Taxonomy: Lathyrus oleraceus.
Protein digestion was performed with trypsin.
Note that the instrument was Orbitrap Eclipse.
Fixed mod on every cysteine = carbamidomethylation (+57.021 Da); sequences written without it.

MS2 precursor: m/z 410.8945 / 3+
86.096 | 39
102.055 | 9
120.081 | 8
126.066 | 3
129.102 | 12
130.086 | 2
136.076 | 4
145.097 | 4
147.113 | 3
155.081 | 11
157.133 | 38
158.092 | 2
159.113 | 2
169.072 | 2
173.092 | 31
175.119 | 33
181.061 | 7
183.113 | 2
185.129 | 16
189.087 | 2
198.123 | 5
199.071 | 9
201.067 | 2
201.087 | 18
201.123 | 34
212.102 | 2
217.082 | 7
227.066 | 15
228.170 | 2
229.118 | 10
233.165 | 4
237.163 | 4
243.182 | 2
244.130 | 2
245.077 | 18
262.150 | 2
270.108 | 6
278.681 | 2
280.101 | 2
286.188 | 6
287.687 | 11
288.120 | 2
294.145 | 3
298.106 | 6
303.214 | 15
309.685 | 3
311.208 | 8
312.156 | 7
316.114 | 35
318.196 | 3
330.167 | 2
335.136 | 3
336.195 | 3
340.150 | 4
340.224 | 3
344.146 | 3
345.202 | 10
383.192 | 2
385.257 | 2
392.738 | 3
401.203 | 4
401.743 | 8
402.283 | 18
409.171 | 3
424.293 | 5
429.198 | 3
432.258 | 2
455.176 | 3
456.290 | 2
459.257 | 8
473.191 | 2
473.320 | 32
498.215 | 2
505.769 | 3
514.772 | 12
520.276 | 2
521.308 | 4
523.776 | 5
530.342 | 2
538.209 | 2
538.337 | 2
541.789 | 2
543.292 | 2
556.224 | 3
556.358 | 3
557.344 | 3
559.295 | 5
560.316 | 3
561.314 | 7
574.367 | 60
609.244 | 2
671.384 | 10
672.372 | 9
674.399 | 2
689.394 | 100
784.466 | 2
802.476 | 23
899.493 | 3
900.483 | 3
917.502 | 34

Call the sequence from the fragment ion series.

With m/z 410.8945 and charge 3+, the precursor has a neutral mass of 1229.662 Da.

y ladder as read from the C-terminus, with water plus a proton (19.018) as the base:
y1 175.119: +156.101 = R
y2 303.214: +128.095 = K
y3 402.283: +99.069 = V
y4 473.320: +71.037 = A
y5 574.367: +101.047 = T
y6 689.394: +115.027 = D
y7 802.476: +113.082 = L/I
y8 917.502: +115.026 = D
From: last y ion; to: whole peptide (MH+); difference: 313.17 = a stretch of undetermined residues

b series (read from the N-terminus; start 1.007, a proton):
b2 185.129: +184.122 = possibly A + L/I
b4 429.198: +244.069 = possibly D + E, or M(+15.99) + P

Between the cleavages of b 185.129 and y 917.502, by the precursor mass: 129.05 = E

Sequence with mass gaps: (184.122 Da)EDLDTAVKR. Mass does not tell L from I, so L stands for either.

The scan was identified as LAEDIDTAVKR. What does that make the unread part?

LA weighs 184.121, for the gap of 184.122.
Peptide mass: 1229.662 Da (calculated).

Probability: 0.99
Fragment assignments: 86.10 (Imm-L/I); 102.06 (Imm-E); 145.10 (int. TA-CO); 155.08 (int. TA-H2O); 157.13 (a2+); 158.09 (y1-NH3+); 173.09 (int. TA); 175.12 (y1+); 185.13 (b2+); 189.09 (int. DT-CO); 199.07 (int. DT-H2O); 201.09 (int. AE); 201.12 (int. DI-CO); 217.08 (int. DT); 227.07 (int. ED-H2O); 228.17 (int. VK); 229.12 (int. DI); 237.16 (y4++); 245.08 (int. ED); 270.11 (int. DTA-H2O); 278.68 (y5-H2O++); 286.19 (y2-NH3+); 287.69 (y5++); 288.12 (int. DTA); 298.11 (int. AED-H2O); 303.21 (y2+); 312.16 (int. IDT-H2O); 316.11 (int. AED); 330.17 (int. IDT); 336.20 (y6-H2O++); 344.15 (int. DID); 345.20 (y6++); 385.26 (y3-NH3+); 392.74 (y7-H2O++); 401.20 (a4+); 401.74 (y7++); 402.28 (y3+); 429.20 (b4+); 456.29 (y4-NH3+); 459.26 (y8++); 473.19 (int. EDID); 473.32 (y4+); 514.77 (y9-H2O++); 523.78 (y9++); 556.36 (y5-H2O+); 557.34 (y5-NH3+); 559.30 (y10++); 574.37 (y5+); 671.38 (y6-H2O+); 672.37 (y6-NH3+); 689.39 (y6+); 784.47 (y7-H2O+); 802.48 (y7+); 899.49 (y8-H2O+); 900.48 (y8-NH3+); 917.50 (y8+)